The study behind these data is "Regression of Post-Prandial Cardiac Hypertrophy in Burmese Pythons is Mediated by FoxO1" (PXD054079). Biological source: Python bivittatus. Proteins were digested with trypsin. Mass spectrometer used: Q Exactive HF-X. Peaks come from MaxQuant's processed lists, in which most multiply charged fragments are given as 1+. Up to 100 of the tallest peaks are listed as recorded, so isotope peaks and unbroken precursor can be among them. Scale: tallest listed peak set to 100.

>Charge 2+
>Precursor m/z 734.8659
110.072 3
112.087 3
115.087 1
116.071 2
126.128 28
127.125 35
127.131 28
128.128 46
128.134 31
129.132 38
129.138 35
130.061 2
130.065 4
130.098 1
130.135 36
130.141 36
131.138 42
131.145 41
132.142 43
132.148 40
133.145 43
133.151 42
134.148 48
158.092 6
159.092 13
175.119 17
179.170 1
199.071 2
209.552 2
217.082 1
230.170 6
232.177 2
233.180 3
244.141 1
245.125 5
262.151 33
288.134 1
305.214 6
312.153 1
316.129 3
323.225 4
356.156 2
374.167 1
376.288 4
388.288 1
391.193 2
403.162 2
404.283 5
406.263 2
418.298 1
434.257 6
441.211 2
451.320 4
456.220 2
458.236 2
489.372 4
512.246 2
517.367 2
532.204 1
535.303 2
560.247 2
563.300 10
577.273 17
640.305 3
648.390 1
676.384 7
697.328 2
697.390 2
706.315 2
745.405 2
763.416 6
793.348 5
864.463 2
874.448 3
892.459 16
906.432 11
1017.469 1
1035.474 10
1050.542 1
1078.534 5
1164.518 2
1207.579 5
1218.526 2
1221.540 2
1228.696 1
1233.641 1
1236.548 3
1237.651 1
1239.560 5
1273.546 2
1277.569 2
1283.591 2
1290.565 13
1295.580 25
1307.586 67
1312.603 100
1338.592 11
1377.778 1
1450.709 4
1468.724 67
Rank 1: [TMTpro]-EEISEWESR
Confidence: very strong, 99%
Not ruled out: -
Modified residues: a TMTpro tag on the N-terminus; Calculated mass: 1467.7166 Da; Explained intensity: 73%; Bond coverage: 8 of 8; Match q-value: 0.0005; Protein match: Sorting nexin-1 (SNX1, A0A9F3W1P6); Location: 403-411; Observed mass: 1467.717 Da; Order not fixed by the main ion series: none
Labelled peaks:
  1468.724 p
  134.148 reporter
  128.128 reporter
  133.145 reporter
  132.142 reporter
  131.138 reporter
  133.151 reporter
  131.145 reporter
  132.148 reporter
  129.132 reporter
  130.141 reporter
  130.135 reporter
  129.138 reporter
  127.125 reporter
  262.151 y2
  128.134 reporter
  127.131 reporter
  126.128 reporter
  175.119 y1
  577.273 y4
  892.459 b5
  159.092 imm. W
  906.432 y7
  1035.474 y8
  563.300 b2
  676.384 b3
  158.092 y1-NH3
  434.257 b1
  763.416 b4
  305.214 intact tag
  245.125 y2-NH3
  793.348 y6
  1078.534 b6
  1207.579 b7
  874.448 b5-H2O
  112.087 imm. R-NH3
  745.405 b4-H2O
  864.463 a5
  403.162 internal-SEW
  391.193 y3
  560.247 y4-NH3
  535.303 a2
  406.263 a1
  706.315 y5
  374.167 y3-NH3
  1050.542 a6
  532.204 internal-SEWE
  648.390 a3
  1017.469 y8-H2O
  244.141 y2-H2O